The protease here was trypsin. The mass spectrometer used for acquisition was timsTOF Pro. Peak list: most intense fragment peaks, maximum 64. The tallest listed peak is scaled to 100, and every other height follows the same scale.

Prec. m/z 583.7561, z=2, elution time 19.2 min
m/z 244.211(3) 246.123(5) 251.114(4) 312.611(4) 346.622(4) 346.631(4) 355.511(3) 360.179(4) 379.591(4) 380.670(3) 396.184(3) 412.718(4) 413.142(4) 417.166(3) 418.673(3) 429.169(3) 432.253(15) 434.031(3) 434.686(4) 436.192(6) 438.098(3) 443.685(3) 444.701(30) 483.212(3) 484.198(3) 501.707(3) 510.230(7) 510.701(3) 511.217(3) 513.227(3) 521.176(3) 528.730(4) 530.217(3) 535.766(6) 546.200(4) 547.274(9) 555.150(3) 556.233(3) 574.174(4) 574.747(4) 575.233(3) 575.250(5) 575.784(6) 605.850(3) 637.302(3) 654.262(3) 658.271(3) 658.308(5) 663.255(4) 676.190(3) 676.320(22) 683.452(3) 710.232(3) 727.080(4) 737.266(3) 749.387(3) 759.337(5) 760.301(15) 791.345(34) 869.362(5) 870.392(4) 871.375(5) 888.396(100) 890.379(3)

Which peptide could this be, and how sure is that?
FMPDEDERK [0.99]

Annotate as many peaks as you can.
y3: 432.253
y7-17^2: 436.192
y7^2: 444.701
b8^2: 510.701
internal-EDER: 530.217
y4: 547.274
precursor-18^2: 574.747
precursor-18^2 isotope: 575.250
y5-18: 658.308
y5: 676.320
y6: 791.345
y7-18: 870.392
y7-17: 871.375
y7: 888.396

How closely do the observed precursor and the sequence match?
Theoretical m/z 583.7610; mass error -8.3 ppm.

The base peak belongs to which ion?
m/z 888.396: y7, the last 7 residues (PDEDERK), charge 1+.